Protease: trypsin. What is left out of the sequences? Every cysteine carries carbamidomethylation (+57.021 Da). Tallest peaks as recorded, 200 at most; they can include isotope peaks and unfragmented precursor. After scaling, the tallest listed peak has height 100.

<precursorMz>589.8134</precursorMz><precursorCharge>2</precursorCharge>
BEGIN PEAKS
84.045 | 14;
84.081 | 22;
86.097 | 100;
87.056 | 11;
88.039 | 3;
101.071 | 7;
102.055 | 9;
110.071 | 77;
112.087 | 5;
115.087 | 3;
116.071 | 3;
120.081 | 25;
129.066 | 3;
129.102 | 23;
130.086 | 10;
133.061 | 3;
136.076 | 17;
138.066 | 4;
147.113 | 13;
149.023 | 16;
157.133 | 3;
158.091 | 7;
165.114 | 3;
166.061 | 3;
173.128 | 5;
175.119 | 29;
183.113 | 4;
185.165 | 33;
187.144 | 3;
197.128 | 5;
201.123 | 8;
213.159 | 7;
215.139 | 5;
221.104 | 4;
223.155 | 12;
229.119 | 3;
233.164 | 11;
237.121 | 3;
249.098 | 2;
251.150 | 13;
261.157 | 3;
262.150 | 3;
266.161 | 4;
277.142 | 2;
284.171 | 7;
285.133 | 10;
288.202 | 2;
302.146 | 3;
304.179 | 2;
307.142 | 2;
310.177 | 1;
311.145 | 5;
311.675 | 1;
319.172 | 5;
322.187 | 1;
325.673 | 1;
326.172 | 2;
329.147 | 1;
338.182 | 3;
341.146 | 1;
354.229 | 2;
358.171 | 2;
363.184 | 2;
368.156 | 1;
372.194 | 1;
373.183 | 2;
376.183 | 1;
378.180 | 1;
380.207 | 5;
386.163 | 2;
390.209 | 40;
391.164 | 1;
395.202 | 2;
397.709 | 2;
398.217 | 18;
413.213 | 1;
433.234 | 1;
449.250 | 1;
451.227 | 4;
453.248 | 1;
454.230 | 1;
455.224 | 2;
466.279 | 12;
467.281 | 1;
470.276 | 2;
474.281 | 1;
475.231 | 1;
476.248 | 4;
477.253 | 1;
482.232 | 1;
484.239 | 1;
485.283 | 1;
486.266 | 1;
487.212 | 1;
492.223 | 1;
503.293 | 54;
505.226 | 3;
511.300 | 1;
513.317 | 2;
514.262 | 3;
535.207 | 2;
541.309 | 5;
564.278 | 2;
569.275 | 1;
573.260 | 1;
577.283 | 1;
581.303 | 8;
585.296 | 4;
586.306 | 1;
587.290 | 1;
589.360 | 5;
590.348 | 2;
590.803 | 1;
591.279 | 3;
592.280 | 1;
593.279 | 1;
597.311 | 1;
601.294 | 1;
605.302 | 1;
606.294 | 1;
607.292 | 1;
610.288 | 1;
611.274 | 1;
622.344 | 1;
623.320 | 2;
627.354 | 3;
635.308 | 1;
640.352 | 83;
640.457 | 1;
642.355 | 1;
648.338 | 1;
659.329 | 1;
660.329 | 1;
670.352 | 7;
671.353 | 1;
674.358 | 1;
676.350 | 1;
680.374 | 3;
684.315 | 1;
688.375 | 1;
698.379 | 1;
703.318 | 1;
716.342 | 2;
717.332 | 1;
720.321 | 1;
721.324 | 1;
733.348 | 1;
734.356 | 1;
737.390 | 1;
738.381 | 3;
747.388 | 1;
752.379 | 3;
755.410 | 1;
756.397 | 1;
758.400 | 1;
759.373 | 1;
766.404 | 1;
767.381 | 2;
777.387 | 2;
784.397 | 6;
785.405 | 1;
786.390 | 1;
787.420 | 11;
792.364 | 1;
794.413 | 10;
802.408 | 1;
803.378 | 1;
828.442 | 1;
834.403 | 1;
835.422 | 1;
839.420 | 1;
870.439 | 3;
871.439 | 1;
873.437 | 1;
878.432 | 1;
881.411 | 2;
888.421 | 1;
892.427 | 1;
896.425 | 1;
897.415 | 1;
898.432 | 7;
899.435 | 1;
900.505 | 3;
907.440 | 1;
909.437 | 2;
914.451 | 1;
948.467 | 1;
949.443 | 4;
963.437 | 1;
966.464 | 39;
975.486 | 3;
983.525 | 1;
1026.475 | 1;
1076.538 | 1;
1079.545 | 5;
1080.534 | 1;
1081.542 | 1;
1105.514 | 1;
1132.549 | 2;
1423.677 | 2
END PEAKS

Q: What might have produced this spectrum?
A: VIGDNVDKYR
Match probability: 99%
Alternative assignments: -

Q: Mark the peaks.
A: 84.081 imm K-NH3 | 86.097 imm L/I | 87.056 imm N | 88.039 imm D | 112.087 imm R-NH3 | 136.076 imm Y | 158.091 y1-NH3 | 175.119 y1 | 185.165 a2 | 213.159 b2 | 329.147 DNV internal | 338.182 y2 | 397.709 y6 2+ | 449.250 y3-NH3 | 455.224 y7 2+ | 466.279 y3 | 467.281 y3 isotope | 564.278 y4-NH3 | 581.303 y4 | 680.374 y5 | 777.387 y6-NH3 | 794.413 y6 | 909.437 y7 | 949.443 y8-NH3 | 966.464 y8 | 1079.545 y9